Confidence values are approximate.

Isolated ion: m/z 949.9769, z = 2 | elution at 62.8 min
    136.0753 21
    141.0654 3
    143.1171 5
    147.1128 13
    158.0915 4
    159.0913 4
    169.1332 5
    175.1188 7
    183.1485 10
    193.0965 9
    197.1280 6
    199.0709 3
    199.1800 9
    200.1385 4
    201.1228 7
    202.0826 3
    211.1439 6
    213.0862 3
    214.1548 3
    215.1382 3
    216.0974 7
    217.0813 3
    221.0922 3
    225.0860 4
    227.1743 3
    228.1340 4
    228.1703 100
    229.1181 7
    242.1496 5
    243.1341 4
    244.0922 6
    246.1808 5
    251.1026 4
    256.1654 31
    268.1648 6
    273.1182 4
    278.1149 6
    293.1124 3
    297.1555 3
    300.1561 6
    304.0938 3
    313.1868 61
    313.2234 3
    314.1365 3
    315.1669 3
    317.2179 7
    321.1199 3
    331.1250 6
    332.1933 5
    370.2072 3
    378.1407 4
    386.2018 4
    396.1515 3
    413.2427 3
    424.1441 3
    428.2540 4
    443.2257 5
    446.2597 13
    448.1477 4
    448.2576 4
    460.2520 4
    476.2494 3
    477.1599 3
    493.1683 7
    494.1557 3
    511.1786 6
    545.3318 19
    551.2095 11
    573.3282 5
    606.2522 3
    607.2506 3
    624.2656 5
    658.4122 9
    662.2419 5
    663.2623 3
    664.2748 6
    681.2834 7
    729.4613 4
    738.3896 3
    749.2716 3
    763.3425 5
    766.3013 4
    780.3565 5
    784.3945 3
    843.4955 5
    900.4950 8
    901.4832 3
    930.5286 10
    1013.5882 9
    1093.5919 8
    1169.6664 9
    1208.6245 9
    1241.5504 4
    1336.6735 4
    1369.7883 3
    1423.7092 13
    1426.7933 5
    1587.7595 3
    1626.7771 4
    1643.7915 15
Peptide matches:
1) (+57.02)-VVGYSQDYSNAIVEAVK (0.70)
Neutral mass: 1897.939 Da
Interpreted peaks: 136.0753 [immonium Y] | 147.1128 [y1] | 193.0965 [int. GY-CO] | 201.1228 [int. VE-CO] | 202.0826 [int. SN] | 216.0974 [int. SQ] | 221.0922 [int. GY] | 228.1703 [a2] | 229.1181 [int. VE] | 244.0922 [int. QD] | 246.1808 [y2] | 251.1026 [int. YS] | 256.1654 [b2] | 273.1182 [int. SNA] | 300.1561 [int. VEA] | 313.1868 [b3] | 317.2179 [y3] | 331.1250 [int. SQD] | 386.2018 [int. SNAI] | 413.2427 [y8-H2O++] | 428.2540 [y4-H2O] | 446.2597 [y4] | 448.2576 [a4] | 476.2494 [b4] | 545.3318 [y5] | 658.4122 [y6] | 729.4613 [y7] | 843.4955 [y8] | 930.5286 [y9] | 1093.5919 [y10] | 1208.6245 [y11] | 1241.5504 [b11] | 1336.6735 [y12] | 1423.7092 [y13] | 1626.7771 [y15-NH3] | 1643.7915 [y15]

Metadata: Species: Escherichia coli. Digestion protease: trypsin. Fragmentation: HCD; instrument: Q Exactive.